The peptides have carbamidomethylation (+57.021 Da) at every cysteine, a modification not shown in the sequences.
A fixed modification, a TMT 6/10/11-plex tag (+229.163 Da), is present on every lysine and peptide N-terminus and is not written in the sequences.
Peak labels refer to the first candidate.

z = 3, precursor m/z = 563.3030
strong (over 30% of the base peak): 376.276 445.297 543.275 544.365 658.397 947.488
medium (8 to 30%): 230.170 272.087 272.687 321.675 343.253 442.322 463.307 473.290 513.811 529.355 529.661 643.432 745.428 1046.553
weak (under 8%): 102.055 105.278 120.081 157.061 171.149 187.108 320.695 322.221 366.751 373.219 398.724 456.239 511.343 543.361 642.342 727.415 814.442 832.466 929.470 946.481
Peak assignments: {"376.276": "y1", "543.275": "y2", "642.342": "y3", "321.675": "y3++", "343.253": "b1", "442.322": "b2", "529.355": "b3", "658.397": "b4", "745.428": "b5", "832.466": "b6", "947.488": "b7", "1046.553": "b8", "445.297": "y2-H3PO4", "544.365": "y3-H3PO4", "272.687": "y3-H3PO4++", "643.432": "y4-H3PO4", "322.221": "y4-H3PO4++", "511.343": "b3-H2O", "727.415": "b5-H2O", "929.470": "b7-H2O", "187.108": "VS internal", "102.055": "imm(E)", "230.170": "tag ion"}
Assignment: LVSESSDVVS(ph)K
ID confidence: confident
Runners-up: none
Mods: phosphorylation on S10 | Monoisotopic mass: 1686.8847 Da | Mass error: +1.5 ppm | Explained intensity: 81% | Bonds covered: 10 of 10 | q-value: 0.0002 | Protein match: Keratin, type II cytoskeletal 8 (Krt8, P11679) | Residues: 480-490 | Species: Mus musculus

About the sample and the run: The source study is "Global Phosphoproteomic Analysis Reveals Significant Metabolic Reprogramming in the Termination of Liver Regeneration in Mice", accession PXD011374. In terms of species, the sample is from Mus musculus. Sample details: material: liver; extract: phosphopeptides (IMAC enrichment). The digest was prepared with trypsin. Acquisition: HCD on Q Exactive Plus.